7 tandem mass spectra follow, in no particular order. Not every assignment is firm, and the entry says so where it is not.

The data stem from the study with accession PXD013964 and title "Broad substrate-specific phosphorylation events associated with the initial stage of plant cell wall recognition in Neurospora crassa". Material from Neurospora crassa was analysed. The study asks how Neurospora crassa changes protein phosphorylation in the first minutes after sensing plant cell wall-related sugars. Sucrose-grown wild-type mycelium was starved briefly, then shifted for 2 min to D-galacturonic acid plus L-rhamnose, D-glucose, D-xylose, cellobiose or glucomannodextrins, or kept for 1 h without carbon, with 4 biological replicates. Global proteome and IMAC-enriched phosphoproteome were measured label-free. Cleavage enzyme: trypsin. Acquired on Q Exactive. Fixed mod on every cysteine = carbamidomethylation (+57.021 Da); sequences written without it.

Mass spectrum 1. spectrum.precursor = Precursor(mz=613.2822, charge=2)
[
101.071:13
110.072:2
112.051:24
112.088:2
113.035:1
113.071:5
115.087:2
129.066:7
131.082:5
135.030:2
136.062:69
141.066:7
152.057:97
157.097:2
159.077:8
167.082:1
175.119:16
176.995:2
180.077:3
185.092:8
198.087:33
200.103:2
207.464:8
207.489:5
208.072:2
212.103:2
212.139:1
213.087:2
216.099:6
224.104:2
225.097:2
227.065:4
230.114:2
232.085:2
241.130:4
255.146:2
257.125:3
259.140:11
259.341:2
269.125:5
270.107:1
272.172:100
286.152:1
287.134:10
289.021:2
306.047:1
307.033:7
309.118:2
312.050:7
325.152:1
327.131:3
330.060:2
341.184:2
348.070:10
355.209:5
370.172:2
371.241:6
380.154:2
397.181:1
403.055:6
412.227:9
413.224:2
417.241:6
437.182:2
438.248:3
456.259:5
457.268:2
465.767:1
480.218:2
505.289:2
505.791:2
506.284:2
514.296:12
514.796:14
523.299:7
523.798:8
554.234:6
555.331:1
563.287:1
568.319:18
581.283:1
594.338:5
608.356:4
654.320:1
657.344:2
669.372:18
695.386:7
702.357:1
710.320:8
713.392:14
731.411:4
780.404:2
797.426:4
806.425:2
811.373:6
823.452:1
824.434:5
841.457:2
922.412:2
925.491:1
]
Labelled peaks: 175.119 is y1 +R, 272.172 is y2 +P, 554.234 is y4 +TT(+79.97), 710.320 is y6 +GV, 811.373 is y7 +T, 159.077 is b2 +GT, 216.099 is b3 +G, 287.134 is b4 +A, 255.146 is y2-NH3, 355.209 is y3-H3PO4, 456.259 is y4-H3PO4, 555.331 is y5-H3PO4, 713.392 is y7-H3PO4, 841.457 is y8-H3PO4, 922.412 is y8-NH3, 141.066 is b2-H2O, 198.087 is b3-H2O, 269.125 is b4-H2O, 397.181 is b5-H2O, 654.320 is b8-H2O, 131.082 is a2, 259.140 is a4, 212.103 is int TGA-H2O, 230.114 is int TGA, 257.125 is int GAQ, 101.071 is imm(Q), 112.088 is imm(R-NH3)
Best hit: GTGAQTGVTT(+79.97)PR [almost certain, 98%]
PTMs: phosphorylation on T10
Calculated mass: 1224.5500 Da
Precursor error: -0.1 ppm
Matched intensity: 37%
Bond coverage: 8 of 11
Neutral mass: 1224.550 Da
Cleavage: one end was not made by the enzyme

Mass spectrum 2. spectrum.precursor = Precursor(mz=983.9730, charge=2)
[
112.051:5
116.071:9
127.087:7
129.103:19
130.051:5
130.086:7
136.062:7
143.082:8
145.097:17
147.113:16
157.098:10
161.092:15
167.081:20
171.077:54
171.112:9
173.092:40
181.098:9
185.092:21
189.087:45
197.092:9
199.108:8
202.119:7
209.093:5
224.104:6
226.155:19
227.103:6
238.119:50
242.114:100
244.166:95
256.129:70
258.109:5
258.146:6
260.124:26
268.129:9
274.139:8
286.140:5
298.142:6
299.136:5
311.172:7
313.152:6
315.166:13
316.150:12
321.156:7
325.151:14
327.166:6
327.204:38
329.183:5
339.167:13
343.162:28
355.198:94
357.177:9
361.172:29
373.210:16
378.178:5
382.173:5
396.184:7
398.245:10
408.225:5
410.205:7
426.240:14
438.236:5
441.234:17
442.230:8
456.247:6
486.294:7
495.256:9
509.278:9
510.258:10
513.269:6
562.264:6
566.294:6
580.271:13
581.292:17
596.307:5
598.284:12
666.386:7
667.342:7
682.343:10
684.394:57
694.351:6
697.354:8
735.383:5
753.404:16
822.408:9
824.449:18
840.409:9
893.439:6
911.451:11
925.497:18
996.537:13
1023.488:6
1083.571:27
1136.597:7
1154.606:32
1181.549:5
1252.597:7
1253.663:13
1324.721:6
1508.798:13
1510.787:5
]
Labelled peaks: 147.113 is y1 +K, 244.166 is y2 +P, 373.210 is y3 +E, 486.294 is y4 +L, 684.394 is y6 +PT, 1023.488 is y9 +TAS(+79.97), 1181.549 is y11 +SA, 1252.597 is y12 +A, 189.087 is b2 +ST, 260.124 is b3 +A, 361.172 is b4 +T, 129.103 is y1-H2O, 130.086 is y1-NH3, 226.155 is y2-H2O, 355.198 is y3-H2O, 666.386 is y6-H2O, 824.449 is y8-H3PO4, 925.497 is y9-H3PO4, 996.537 is y10-H3PO4, 1083.571 is y11-H3PO4, 1154.606 is y12-H3PO4, 1253.663 is y13-H3PO4, 1324.721 is y14-H3PO4, 1508.798 is y16-H3PO4, 171.077 is b2-H2O, 242.114 is b3-H2O, 343.162 is b4-H2O, 598.284 is b7-H2O, 697.354 is b8-H2O, 161.092 is a2, 145.097 is int TA-CO, 157.098 is int PS-CO, 167.081 is int PS-H2O, 171.112 is int AV, 173.092 is int TA, 181.098 is int TP-H2O, 185.092 is int PS, 199.108 is int TP, 209.093 is int EP-H2O, 227.103 is int EP, 238.119 is int PSA-H2O, 256.129 is int PSA, 258.146 is int SAV, 268.129 is int TPS-H2O, 274.139 is int TAT, 286.140 is int TPS, 329.183 is int SAVA, 357.177 is int ATPS, 441.234 is int PTLE, 513.269 is int PSAVAS
Best hit: STATPSAVASATAS(+79.97)PTLEPK [almost certain, 98%]
PTMs: phosphorylation on S14
Calculated mass: 1965.9296 Da
Precursor error: +0.9 ppm
Matched intensity: 72%
Bond coverage: 11 of 19
Neutral mass: 1965.931 Da
Cleavage: one end was not made by the enzyme

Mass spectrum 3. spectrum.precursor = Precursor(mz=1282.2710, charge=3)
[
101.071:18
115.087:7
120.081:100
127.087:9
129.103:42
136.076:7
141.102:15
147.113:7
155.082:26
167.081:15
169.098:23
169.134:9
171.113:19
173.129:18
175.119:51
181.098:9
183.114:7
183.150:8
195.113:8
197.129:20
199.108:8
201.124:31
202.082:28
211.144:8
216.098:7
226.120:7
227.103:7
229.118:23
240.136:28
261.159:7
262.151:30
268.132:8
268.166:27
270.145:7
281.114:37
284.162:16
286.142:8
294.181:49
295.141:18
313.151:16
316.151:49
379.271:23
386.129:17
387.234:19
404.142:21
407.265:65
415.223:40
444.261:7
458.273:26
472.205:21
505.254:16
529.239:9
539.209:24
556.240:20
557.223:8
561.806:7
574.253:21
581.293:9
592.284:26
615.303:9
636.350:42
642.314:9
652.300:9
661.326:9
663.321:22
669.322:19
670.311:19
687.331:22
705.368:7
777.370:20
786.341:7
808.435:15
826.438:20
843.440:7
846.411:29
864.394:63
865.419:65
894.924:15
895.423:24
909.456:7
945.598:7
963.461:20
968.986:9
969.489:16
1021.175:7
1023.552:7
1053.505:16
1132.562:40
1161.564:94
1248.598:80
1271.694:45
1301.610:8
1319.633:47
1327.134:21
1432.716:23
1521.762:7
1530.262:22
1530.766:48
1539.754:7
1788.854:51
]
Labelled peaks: 175.119 is y1 +R, 262.151 is y2 +S, 505.254 is y4 +GW, 592.284 is y5 +S, 663.321 is y6 +A, 777.370 is y7 +N, 864.394 is y8 +S, 963.461 is y9 +V, 1161.564 is y11 +PT, 581.293 is y11++, 1248.598 is y12 +S, 1319.633 is y13 +A, 1432.716 is y14 +L, 1301.610 is y25++, 155.082 is b2 +GP, 268.166 is b3 +L, 826.438 is b9, 808.435 is b9-H2O, 127.087 is a2, 216.098 is int ASG, 286.142 is int SPT, 295.141 is int PSQ-H2O, 313.151 is int PSQ, 101.071 is imm(Q), 120.081 is imm(F)
Best hit: GPLFGPSGINTSNNGAFS(+79.97)PSQSTLLASPTVSNASGWSR picked at isotope +1 [less likely, 25%]; GPLFGPSGINTS(+79.97)NNGAFSPSQSTLLASPTVSNASGWSR picked at isotope +1 [less likely, 15%]; GPLFGPSGINT(+79.97)SNNGAFSPSQSTLLASPTVSNASGWSR picked at isotope +1 [less likely, 15%]; GPLFGPSGINTSNN(+0.98)GAFS(+79.97)PSQSTLLASPTVSNASGWSR [less likely, 10%]
Neutral mass: 3843.791 Da (M+1 peak)

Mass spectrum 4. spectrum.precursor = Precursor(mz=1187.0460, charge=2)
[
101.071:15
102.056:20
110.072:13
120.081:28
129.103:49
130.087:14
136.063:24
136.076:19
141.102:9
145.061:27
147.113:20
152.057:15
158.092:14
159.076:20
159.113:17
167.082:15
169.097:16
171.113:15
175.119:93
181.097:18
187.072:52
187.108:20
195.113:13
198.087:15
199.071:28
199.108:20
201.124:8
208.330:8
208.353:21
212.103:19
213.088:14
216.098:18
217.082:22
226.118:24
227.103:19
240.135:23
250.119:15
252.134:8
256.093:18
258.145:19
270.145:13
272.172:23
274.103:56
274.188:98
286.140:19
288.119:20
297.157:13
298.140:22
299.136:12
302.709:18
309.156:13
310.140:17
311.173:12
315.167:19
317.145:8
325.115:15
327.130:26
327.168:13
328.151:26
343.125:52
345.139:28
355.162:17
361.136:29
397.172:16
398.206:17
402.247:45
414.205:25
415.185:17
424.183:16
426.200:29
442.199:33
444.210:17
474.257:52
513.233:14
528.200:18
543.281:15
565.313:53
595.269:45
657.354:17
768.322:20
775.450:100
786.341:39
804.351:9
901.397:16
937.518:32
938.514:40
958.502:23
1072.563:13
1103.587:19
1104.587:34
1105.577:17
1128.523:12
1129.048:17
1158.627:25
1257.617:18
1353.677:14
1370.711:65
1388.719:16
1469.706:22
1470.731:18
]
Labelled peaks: 175.119 is y1 +R, 274.188 is y2 +V, 402.247 is y3 +Q, 565.313 is y4 +Y, 775.450 is y6 +PI, 145.061 is b2 +SG, 274.103 is b3 +E, 361.136 is b4 +S, 158.092 is y1-NH3, 958.502 is y8-H3PO4, 1158.627 is y10-H3PO4, 1370.711 is y12-H3PO4, 256.093 is b3-H2O, 343.125 is b4-H2O, 442.199 is b5-H2O, 198.087 is int GTG-H2O, 216.098 is int GTG, 240.135 is int VGT-H2O, 258.145 is int VGT, 286.140 is int GEV, 288.119 is int TGE, 297.157 is int SLN-H2O, 315.167 is int SLN, 345.139 is int GTGE, 101.071 is imm(Q), 102.056 is imm(E), 136.076 is imm(Y)
Best hit: SGESVGTGEVPDSLNS(+79.97)PIYQVR picked at isotope +2 [highly likely, 95%]
PTMs: phosphorylation on S16
Calculated mass: 2370.0741 Da
Matched intensity: 40%
Bond coverage: 8 of 21
Neutral mass: 2372.077 Da (M+2 peak)

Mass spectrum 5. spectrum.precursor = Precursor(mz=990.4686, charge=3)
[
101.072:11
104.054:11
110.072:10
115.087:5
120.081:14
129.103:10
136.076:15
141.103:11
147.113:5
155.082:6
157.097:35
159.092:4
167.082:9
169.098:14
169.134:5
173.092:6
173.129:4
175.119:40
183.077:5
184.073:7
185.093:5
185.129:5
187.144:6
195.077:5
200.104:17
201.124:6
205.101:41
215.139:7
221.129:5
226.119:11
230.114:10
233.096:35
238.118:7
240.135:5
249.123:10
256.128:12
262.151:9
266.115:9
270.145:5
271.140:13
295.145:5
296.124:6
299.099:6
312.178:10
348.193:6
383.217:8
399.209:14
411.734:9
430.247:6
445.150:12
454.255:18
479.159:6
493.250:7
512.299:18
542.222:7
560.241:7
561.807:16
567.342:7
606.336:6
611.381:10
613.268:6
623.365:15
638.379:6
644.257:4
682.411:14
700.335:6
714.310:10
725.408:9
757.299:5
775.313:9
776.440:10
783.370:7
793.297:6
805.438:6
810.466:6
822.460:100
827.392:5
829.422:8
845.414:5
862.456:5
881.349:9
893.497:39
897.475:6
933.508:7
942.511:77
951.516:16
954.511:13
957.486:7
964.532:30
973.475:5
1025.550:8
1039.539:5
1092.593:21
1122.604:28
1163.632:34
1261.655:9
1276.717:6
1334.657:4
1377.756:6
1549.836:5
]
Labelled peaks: 175.119 is y1 +R, 312.178 is y2 +H, 383.217 is y3 +A, 454.255 is y4 +A, 567.342 is y5 +I, 638.379 is y6 +A, 725.408 is y7 +S, 822.460 is y8 +P, 411.734 is y8++, 893.497 is y9 +A, 964.532 is y10 +A, 1092.593 is y11 +Q, 1163.632 is y12 +A, 1276.717 is y13 +I, 1377.756 is y14 +T, 1549.836 is y16 +TA, 233.096 is b2 +TM, 479.159 is b4 +MD, 805.438 is y8-NH3, 775.313 is b8-H2O, 205.101 is a2, 238.118 is int APS-H2O, 240.135 is int AAP, 256.128 is int APS, 271.140 is int AQA, 101.072 is imm(Q), 104.054 is imm(M), 110.072 is imm(H), 136.076 is imm(Y)
Best hit: TMMDGGSLPS(+79.97)PTYTATIAQAAPSAIAAHR picked at isotope +2 [about even, 55%]; TMMDGGS(+79.97)LPSPTYTATIAQAAPSAIAAHR picked at isotope +2 [less likely, 25%]; TMMDGGSLPSPT(+79.97)YTATIAQAAPSAIAAHR picked at isotope +2 [less likely, 5%]; TMMDGGSLPSPTY(+79.97)TATIAQAAPSAIAAHR picked at isotope +2 [less likely, 5%]
Neutral mass: 2968.384 Da (M+2 peak)

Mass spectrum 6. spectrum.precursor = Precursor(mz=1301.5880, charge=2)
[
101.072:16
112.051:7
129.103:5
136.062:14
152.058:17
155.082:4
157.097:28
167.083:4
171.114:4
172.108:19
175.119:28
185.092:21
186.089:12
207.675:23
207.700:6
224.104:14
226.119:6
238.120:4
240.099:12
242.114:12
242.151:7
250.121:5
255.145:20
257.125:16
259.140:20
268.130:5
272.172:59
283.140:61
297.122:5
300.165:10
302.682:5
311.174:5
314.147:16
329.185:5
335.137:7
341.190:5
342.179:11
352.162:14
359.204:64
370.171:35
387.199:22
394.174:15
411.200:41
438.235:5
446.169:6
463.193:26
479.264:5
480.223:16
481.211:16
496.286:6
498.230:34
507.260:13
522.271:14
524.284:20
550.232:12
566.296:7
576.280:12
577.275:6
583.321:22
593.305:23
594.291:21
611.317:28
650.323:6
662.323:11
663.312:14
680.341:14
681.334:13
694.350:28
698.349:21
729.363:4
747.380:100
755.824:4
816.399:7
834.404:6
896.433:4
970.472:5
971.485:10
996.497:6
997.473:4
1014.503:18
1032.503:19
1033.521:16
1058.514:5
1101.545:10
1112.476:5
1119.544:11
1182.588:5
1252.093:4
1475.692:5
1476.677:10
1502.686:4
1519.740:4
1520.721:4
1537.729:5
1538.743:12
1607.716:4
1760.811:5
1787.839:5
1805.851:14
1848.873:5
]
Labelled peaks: 175.119 is y1 +R, 272.172 is y2 +P, 359.204 is y3 +S, 522.271 is y4 +Y, 650.323 is y5 +Q, 747.380 is y6 +P, 834.404 is y7 +S, 1032.503 is y9 +PT, 1119.544 is y10 +S, 1537.729 is y14, 185.092 is b2 +SP, 242.114 is b3 +G, 370.171 is b4 +Q, 498.230 is b5 +Q, 611.317 is b6 +L, 698.349 is b7 +S, 255.145 is y2-NH3, 341.190 is y3-H2O, 342.179 is y3-NH3, 729.363 is y6-H2O, 816.399 is y7-H2O, 1014.503 is y9-H2O, 1101.545 is y10-H2O, 1520.721 is y14-NH3, 167.083 is b2-H2O, 224.104 is b3-H2O, 352.162 is b4-H2O, 480.223 is b5-H2O, 481.211 is b5-NH3, 593.305 is b6-H2O, 594.291 is b6-NH3, 680.341 is b7-H2O, 157.097 is a2, 583.321 is a6, 155.082 is int PG, 186.089 is int GQ, 226.119 is int PQ, 242.151 is int QL, 257.125 is int QQ, 283.140 is int PGQ, 311.174 is int QLS-H2O, 314.147 is int GQQ, 329.185 is int QLS, 411.200 is int PGQQ, 524.284 is int PGQQL, 101.072 is imm(Q), 1538.743 is y14 13C
Best hit: SPGQQLSPTS(+79.97)PTGYSPTSPQYSPR picked at isotope +2 [highly likely, 90%]; SPGQQLSPT(+79.97)SPTGYSPTSPQYSPR picked at isotope +2 [less likely, 5%]
PTMs: phosphorylation on S10
Calculated mass: 2599.1592 Da
Matched intensity: 66%
Bond coverage: 16 of 23
Neutral mass: 2601.161 Da (M+2 peak)

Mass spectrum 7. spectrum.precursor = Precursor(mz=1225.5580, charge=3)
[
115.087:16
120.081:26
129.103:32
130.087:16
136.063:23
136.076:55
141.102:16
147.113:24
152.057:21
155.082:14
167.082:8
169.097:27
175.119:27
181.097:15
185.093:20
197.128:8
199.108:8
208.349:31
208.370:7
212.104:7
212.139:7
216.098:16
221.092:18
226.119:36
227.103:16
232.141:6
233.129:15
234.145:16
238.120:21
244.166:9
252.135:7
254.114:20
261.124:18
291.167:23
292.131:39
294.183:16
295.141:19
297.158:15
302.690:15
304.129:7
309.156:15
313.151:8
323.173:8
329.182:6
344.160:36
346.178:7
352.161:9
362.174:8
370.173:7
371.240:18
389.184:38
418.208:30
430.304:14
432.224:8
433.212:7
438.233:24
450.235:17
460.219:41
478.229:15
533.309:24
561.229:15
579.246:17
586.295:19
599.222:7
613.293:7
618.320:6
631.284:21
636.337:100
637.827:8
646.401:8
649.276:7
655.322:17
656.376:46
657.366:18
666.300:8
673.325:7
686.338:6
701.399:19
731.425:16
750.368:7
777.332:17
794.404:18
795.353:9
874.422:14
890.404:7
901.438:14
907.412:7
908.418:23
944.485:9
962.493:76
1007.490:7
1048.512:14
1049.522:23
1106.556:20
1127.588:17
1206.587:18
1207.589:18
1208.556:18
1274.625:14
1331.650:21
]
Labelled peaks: 147.113 is y1 +K, 234.145 is y2 +S, 291.167 is y3 +G, 438.233 is y4 +F, 636.337 is y6 +PT, 794.404 is y8 +GT, 962.493 is y10 +PA, 1049.522 is y11 +S, 1106.556 is y12 +G, 1274.625 is y14 +PA, 637.827 is y14++, 1331.650 is y15 +G, 478.229 is b5, 795.353 is b8 +YPG, 129.103 is y1-H2O, 130.087 is y1-NH3, 618.320 is y6-H2O, 944.485 is y10-H2O, 169.097 is b2-H2O, 389.184 is b4-H2O, 460.219 is b5-H2O, 874.422 is b9-H2O, 450.235 is a5, 216.098 is int AGS, 226.119 is int AGP, 252.135 is int PGP, 292.131 is int YGA, 297.158 is int AGPA, 313.151 is int PAGS, 346.178 is int PTF, 120.081 is imm(F), 136.076 is imm(Y)
Best hit: SVYGAYPGPPSPAS(+79.97)PMPSSPYTAGPAGSPAGTPTFGSK picked at isotope +1 [about even, 40%]; SVYGAYPGPPS(+79.97)PASPMPSSPYTAGPAGSPAGTPTFGSK picked at isotope +1 [less likely, 20%]; SVYGAYPGPPSPASPMPSS(+79.97)PYTAGPAGSPAGTPTFGSK picked at isotope +1 [less likely, 15%]; SVYGAYPGPPSPASPMPS(+79.97)SPYTAGPAGSPAGTPTFGSK picked at isotope +1 [less likely, 5%]
Neutral mass: 3673.652 Da (M+1 peak)